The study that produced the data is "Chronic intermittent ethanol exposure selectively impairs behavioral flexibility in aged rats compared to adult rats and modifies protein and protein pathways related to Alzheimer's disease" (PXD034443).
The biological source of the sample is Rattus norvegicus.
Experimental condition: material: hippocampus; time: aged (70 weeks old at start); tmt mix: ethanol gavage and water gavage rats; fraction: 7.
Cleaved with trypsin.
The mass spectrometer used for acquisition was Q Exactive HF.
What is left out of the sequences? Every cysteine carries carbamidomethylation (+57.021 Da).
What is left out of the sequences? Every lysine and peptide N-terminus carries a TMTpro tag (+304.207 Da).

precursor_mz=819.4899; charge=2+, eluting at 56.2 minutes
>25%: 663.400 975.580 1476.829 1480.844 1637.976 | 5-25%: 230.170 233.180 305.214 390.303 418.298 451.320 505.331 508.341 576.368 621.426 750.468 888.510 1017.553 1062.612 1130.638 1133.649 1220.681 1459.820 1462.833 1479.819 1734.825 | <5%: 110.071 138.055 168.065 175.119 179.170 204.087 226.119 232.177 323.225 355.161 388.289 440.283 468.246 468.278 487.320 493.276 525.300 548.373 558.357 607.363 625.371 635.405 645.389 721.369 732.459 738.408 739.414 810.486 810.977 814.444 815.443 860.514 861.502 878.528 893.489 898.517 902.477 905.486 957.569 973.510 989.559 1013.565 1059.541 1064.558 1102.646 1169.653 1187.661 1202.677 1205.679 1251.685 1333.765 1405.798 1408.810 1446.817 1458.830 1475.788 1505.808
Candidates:
1. LSASPQELGK - 0.99
Monoisotopic mass: 1636.9645 Da
Precursor error: +0.4 ppm
Backbone bonds with an ion: 9 of 9
Protein match: Reticulon-4 (Rtn4, Q9JK11)
Organism: Rattus norvegicus
Neutral mass: 1636.965 Da
Interpreted peaks: 226.12 is int. PQ; 305.21 is whole tag; 355.16 is int. PQE; 390.30 is a1+; 418.30 is b1+; 451.32 is y1+; 468.25 is int. PQEL; 487.32 is b2-H2O+; 505.33 is b2+; 508.34 is y2+; 548.37 is a3+; 558.36 is b3-H2O+; 576.37 is b3+; 621.43 is y3+; 635.41 is a4+; 645.39 is b4-H2O+; 663.40 is b4+; 732.46 is y4-H2O+; 750.47 is y4+; 810.49 is precursor-H2O++; 810.98 is precursor-NH3++; 860.51 is y5-H2O+; 861.50 is y5-NH3+; 878.53 is y5+; 888.51 is b6+; 957.57 is y6-H2O+; 975.58 is y6+; 989.56 is a7+; 1017.55 is b7+; 1062.61 is y7+; 1102.65 is a8+; 1130.64 is b8+; 1133.65 is y8+; 1169.65 is b9-H2O+; 1187.66 is b9+; 1202.68 is y9-H2O+; 1220.68 is y9+; 1637.98 is precursor+